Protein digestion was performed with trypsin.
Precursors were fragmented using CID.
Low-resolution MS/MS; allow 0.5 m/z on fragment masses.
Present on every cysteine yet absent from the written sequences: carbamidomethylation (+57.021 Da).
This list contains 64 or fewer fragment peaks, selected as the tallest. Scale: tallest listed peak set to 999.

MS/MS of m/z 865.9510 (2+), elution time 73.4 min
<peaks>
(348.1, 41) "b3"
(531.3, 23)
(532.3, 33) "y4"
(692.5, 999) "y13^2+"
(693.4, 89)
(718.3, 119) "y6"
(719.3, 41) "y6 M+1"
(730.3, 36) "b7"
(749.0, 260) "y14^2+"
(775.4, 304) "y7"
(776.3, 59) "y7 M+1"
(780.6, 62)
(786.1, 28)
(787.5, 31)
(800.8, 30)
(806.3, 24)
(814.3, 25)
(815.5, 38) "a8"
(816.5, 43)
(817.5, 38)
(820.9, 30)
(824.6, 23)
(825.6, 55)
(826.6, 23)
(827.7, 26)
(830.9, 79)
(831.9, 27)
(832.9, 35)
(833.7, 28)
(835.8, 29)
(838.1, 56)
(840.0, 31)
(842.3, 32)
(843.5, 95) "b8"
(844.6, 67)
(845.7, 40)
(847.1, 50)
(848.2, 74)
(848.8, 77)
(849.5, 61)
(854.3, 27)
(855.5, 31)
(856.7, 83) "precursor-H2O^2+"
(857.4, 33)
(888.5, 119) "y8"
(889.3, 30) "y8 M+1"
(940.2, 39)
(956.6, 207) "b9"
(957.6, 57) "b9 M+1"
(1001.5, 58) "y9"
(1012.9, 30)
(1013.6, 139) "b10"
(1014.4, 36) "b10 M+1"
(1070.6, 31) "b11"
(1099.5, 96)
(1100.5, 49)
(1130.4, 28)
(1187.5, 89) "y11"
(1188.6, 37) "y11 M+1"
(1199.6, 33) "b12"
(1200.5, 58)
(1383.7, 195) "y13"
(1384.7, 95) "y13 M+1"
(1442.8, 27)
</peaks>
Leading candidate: AYLPVGELLGGEEIDR (confidence 0.99)
Error: -0.7 ppm
Matched intensity: 66%
Bonds covered: 9 of 15
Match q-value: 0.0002
Neutral mass: 1729.887 Da